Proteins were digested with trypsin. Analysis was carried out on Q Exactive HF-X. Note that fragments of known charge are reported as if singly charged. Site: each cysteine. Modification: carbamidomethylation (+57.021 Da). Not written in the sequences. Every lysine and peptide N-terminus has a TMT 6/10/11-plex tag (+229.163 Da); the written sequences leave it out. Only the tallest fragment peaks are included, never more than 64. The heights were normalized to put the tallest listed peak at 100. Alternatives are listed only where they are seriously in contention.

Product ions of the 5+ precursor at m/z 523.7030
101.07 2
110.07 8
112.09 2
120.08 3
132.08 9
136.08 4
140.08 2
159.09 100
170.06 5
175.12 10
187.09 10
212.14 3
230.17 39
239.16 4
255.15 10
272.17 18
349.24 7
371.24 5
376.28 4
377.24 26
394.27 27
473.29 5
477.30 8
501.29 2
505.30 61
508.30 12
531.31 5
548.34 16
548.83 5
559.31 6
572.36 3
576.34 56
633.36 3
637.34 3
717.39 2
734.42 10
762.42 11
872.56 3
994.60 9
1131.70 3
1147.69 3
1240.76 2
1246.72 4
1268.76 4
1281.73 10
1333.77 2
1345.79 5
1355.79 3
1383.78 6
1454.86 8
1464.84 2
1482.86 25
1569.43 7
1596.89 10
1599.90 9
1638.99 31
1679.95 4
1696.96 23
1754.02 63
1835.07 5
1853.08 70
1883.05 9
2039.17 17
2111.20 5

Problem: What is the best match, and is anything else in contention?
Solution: {"FQAWVDKWTKEHVPR": "99%"}

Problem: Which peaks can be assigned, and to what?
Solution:
imm. Q	101.07
imm. H	110.07
imm. R-NH3	112.09
imm. F	120.08
imm. W	159.09
y1+	175.12
whole tag	230.17
y2-NH3+	255.15
y2+	272.17
a1+	349.24
y3+	371.24
b1+	377.24
DK internal	473.29
a2+	477.30
b2+	505.30
y4+	508.30
a3+	548.34
b3-NH3+	559.31
VDK internal	572.36
b3+	576.34
y5+	637.34
a4+	734.42
b4+	762.42
y6+	994.60
y8+	1281.73
b7+	1333.77
y9+	1638.99
y10+	1754.02
y11-H2O+	1835.07
y11+	1853.08
y12+	2039.17

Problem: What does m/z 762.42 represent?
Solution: For m/z 762.42, the assignment is b4+: the first 4 residues (FQAW), charge 1+.

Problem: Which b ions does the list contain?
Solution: b1, b2, b3, b4 and b7.